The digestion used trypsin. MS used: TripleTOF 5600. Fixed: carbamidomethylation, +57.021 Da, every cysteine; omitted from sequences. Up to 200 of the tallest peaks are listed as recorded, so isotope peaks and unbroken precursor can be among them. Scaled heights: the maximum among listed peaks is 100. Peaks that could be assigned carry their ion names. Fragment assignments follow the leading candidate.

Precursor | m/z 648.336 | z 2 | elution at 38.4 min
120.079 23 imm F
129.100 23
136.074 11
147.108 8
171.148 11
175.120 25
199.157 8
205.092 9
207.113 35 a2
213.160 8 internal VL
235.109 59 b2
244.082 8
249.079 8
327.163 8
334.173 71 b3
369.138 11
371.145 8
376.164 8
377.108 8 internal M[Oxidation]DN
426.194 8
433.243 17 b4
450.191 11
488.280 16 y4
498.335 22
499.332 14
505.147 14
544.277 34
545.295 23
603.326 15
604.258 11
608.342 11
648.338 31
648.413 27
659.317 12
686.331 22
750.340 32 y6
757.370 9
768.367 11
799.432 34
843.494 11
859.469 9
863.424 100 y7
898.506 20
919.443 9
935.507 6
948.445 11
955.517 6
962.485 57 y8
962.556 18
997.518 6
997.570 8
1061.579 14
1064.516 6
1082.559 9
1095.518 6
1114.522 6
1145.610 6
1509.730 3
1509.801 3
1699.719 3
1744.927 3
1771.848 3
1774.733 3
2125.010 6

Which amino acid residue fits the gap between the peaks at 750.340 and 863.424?
gap=113.084; residue=leucine or isoleucine (L/I); residue mass=113.084

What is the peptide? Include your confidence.
#1 SFVVLM[Oxidation]DNQVK (99%)

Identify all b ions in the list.
b2, b3 and b4.

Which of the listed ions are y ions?
y4, y6, y7 and y8.

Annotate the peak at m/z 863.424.
The identity of the m/z 863.424 peak is y7: the last 7 residues (LMDNQVK), charge 1+.

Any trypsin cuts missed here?
No missed sites.